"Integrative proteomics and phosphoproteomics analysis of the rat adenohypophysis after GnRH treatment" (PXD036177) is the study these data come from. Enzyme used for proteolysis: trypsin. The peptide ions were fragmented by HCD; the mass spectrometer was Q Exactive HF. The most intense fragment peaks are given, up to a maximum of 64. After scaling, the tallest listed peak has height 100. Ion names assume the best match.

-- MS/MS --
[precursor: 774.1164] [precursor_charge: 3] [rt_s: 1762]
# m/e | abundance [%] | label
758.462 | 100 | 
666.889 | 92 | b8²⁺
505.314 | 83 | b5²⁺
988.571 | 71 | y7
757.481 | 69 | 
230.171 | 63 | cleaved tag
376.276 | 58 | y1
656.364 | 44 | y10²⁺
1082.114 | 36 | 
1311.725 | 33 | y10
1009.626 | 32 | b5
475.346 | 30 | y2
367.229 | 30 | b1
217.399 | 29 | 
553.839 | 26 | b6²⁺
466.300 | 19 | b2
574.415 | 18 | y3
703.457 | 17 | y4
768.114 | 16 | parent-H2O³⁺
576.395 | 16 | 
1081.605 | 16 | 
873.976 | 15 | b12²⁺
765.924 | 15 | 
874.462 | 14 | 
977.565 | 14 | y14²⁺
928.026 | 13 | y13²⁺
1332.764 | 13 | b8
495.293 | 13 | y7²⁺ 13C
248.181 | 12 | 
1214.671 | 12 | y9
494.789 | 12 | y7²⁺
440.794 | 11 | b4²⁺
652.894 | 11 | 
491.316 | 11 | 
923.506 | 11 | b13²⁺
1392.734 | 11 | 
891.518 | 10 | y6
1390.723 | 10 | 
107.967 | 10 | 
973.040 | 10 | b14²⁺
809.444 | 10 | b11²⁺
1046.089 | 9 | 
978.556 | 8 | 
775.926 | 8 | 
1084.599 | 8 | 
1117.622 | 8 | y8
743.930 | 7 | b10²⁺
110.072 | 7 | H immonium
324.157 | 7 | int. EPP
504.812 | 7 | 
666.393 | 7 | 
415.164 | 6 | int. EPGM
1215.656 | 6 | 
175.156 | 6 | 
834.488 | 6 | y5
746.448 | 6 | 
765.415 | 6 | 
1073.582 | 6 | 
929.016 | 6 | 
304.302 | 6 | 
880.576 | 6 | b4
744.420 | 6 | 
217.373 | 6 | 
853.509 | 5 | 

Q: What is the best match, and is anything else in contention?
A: (+229.16)-HVGK(+229.16)EPPEPGMEVVK(+229.16) (99%)